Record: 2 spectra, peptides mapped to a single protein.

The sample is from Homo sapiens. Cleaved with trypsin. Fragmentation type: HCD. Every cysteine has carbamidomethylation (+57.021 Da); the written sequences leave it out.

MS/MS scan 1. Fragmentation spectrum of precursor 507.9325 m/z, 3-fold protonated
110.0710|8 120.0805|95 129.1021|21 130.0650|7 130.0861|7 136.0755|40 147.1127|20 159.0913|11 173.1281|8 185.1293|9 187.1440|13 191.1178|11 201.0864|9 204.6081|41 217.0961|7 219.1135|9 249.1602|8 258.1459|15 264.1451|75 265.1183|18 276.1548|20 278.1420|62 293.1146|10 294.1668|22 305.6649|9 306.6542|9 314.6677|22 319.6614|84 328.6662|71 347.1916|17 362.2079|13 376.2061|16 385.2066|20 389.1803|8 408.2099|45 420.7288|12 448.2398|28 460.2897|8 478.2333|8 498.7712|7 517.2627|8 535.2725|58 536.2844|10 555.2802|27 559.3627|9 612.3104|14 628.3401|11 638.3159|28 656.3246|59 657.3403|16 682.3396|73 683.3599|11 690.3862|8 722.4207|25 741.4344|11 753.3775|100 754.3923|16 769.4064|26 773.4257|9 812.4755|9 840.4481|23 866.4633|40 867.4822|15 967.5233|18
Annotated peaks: y1 +K (147.1127) | y2 +E (276.1548) | y3 +A (347.1916) | y4 +T (448.2398) | y5 +S (535.2725) | y6 +F (682.3396) | y7 +A (753.3775) | y8 +L (866.4633) | b2 +RH (294.1668) | b3 +N (408.2099) | b3(2+) (204.6081) | b4 +F (555.2802) | b4(2+) (278.1420) | b5 +T (656.3246) | b5(2+) (328.6662) | b6 +L (769.4064) | b6(2+) (385.2066) | b7 +A (840.4481) | b7(2+) (420.7288) | y1-18 (129.1021) | y1-17 (130.0861) | y2-18 (258.1459) | y5-18 (517.2627) | b5-18 (638.3159) | b5-18(2+) (319.6614) | b6-18(2+) (376.2061) | int LA (185.1293) | int AF-28 (191.1178) | int AE (201.0864) | int AF (219.1135) | int FTL (362.2079) | immonium H (110.0710) | immonium F (120.0805)
Sequence: RHNFTLAFSTAEK (very strong)

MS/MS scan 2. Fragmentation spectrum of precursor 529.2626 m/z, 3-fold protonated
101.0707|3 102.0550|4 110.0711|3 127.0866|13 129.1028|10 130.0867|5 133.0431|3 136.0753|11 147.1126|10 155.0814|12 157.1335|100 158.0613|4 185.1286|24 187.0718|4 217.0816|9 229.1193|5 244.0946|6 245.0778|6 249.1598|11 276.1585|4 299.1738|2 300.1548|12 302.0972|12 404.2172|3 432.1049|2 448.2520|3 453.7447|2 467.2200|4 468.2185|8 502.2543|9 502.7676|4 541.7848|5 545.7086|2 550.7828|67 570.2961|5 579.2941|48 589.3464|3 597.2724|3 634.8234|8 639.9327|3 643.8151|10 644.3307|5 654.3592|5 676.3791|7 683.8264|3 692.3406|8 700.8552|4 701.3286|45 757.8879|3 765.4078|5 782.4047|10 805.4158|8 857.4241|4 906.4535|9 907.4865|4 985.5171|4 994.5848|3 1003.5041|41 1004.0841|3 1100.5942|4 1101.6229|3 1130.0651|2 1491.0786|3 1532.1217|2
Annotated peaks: y1 +K (147.1126) | y2 +E (276.1585) | y3 +Q (404.2172) | y8 (906.4535) | y9 +P (1003.5041) | y9(2+) (502.2543) | y10(2+) +P (550.7828) | y11(2+) +G (579.2941) | y12(2+) +E (643.8151) | y13(2+) +N[+0.9840] (701.3286) | b2 +AI (185.1286) | b3 +N[+0.9840] (300.1548) | y1-18 (129.1028) | y1-17 (130.0867) | y10-18(2+) (541.7848) | a2 (157.1335) | int GP-28 (127.0866) | int GP (155.0814) | int EG (187.0718) | int ES (217.0816) | int IN[+0.9840] (229.1193) | int N[+0.9840]E (245.0778) | int N[+0.9840]EG (302.0972) | immonium Q (101.0707) | immonium E (102.0550)
Sequence: AIN[+0.9840]EGPPTESGKQEK (very strong)

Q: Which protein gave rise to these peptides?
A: Smoothelin-like protein 1 (SMTNL1, A8MU46).

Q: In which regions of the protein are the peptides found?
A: AINEGPPTESGKQEK (41-55), RHNFTLAFSTAEK (436-448).

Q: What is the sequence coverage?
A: 28 out of 494 residues (6%).